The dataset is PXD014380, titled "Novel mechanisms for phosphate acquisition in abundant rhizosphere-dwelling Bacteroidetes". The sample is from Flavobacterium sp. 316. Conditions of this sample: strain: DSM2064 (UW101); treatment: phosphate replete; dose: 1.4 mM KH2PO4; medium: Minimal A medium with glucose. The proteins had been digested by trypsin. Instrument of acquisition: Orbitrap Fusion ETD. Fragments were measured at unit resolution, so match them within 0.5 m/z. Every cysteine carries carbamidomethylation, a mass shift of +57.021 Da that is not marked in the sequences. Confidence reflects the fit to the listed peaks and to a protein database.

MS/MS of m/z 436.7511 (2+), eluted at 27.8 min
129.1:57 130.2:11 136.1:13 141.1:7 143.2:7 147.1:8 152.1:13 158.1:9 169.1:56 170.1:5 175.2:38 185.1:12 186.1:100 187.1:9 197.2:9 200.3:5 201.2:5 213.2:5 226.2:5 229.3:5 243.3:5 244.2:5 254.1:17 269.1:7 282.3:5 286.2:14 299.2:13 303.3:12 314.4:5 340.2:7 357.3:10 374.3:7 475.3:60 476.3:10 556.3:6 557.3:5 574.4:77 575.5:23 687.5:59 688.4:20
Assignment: GQIVTAQR 99%
Molecular formula: C36H65N13O12 | Monoisotopic mass: 871.4876 Da | Precursor error: +0.1 ppm | Backbone bonds with an ion: 6 of 7 | Neutral mass: 871.488 Da
Fragment ions: y_1+ = 175.2, y_2+ = 303.3, y_3+ = 374.3, y_4+ = 475.3, y_5+ = 574.4, y_6+ = 687.5, b_2+ = 186.1, b_3+ = 299.2, y_2-NH3+ = 286.2, y_3-NH3+ = 357.3, y_5-H2O+ = 556.3, b_2-NH3+ = 169.1, b_3-NH3+ = 282.3, a_2+ or y_1-NH3+ = 158.1, y_4+ 13C = 476.3, y_5+ 13C = 575.5, y_6+ 13C = 688.4